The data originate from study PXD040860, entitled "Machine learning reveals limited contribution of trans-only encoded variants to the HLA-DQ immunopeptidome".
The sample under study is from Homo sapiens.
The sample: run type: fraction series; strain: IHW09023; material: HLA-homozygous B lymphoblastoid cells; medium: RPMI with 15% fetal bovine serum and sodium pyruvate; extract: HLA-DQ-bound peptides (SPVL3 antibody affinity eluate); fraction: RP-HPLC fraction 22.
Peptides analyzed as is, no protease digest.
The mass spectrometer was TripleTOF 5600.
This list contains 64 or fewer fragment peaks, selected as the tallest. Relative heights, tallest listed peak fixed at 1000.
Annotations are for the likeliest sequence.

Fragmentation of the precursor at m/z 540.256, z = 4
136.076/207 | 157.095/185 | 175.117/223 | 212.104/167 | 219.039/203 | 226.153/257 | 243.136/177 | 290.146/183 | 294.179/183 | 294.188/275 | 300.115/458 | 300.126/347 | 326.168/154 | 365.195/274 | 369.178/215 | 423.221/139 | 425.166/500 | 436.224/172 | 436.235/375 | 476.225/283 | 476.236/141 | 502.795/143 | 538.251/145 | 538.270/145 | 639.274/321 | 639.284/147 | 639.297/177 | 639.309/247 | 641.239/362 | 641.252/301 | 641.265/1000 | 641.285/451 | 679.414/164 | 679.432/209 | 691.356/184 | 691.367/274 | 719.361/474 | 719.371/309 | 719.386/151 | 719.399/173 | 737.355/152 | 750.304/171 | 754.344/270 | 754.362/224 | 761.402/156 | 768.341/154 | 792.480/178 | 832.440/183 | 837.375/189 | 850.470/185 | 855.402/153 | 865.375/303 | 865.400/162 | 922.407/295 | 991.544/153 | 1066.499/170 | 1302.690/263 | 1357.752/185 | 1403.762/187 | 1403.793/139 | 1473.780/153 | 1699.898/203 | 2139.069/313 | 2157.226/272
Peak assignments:
y(1) +R	175.117
y(2) +D	290.146
y(3) +W	476.225
y(4) +Y	639.284
y(5) +E	768.341
y(6) +P	865.375
y(7) +G	922.407
b(6)	737.355
b(6)^2+	369.178
b(7) +I	850.470
y(5)-H2O	750.304
b(3)-H2O	365.195
b(4)-H2O	436.235
b(6)-H2O	719.361
b(7)-H2O	832.440
Imm-Y	136.076
Peptide call: EPRAPWIEQEGPEYWDR (high)
Formula: C98H136N26O30
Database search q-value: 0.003
From protein: HLA class I histocompatibility antigen, B alpha chain (HLA-B, P01889)
Position in protein: 70-86